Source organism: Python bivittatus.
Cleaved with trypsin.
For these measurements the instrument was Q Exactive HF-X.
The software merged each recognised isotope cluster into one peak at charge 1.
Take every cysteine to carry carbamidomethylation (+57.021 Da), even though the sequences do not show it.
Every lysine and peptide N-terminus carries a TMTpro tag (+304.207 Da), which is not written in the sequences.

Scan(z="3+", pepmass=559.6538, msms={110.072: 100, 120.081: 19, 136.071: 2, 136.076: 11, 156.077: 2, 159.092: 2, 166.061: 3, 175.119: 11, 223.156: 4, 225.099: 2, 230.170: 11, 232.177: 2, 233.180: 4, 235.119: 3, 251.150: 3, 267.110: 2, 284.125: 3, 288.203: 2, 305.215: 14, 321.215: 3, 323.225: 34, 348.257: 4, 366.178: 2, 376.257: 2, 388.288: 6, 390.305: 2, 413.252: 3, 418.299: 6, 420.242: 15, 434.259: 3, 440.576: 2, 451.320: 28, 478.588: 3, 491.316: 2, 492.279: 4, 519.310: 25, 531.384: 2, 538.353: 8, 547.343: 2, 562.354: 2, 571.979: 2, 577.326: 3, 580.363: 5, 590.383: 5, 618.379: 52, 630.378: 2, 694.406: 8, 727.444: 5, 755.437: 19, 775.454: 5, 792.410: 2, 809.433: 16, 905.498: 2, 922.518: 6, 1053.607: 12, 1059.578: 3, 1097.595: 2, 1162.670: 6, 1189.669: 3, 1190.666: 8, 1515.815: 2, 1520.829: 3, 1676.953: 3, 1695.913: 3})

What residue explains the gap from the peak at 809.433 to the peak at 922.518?
The separation is 113.085, consistent with leucine or isoleucine (L/I) at residue mass 113.084.

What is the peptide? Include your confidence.
DVVHIDNEK [confident, 99%]

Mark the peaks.
110.072: imm H
223.156: HI-CO internal
251.150: HI internal
305.215: whole tag
366.178: HID internal
420.242: b1
451.320: y1
491.316: a2
492.279: b6^2+
519.310: b2
562.354: y2-H2O
580.363: y2
590.383: a3
618.379: b3
694.406: y3
727.444: a4
755.437: b4
792.410: y4-NH3
809.433: y4
905.498: y5-NH3
922.518: y5
1059.578: y6
1097.595: b7
1676.953: parent

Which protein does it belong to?
Protein disulfide-isomerase A5 (PDIA5, A0A9F2PL14), residues 162 to 170.

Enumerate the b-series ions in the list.
b1, b2, b3, b4, b6 and b7.